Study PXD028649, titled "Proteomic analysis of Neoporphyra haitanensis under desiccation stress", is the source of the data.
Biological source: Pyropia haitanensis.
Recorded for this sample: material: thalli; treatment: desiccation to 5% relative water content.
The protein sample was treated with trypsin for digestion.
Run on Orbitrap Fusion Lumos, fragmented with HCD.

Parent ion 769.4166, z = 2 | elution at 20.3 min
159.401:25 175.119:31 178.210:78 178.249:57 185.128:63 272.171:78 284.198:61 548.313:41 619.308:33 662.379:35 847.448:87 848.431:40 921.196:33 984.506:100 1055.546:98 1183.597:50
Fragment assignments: y1+ 175.12, b2+ 185.13, b3+ 284.20, y4+ 548.31, y11-NH3++ 619.31, y7+ 847.45, y8+ 984.51, y9+ 1055.55, y10+ 1183.60
Proposed peptide: LAVAQAHNANPLYR (prob. 99%)
Intensity explained: 62%
Protein: Uncharacterized protein (I4F81_009152, A0ACC3C9I3)
Protein positions: 376-389
Neutral mass: 1536.819 Da
Order not fixed by the main ion series: L1-A2, N8-N10, P11-Y13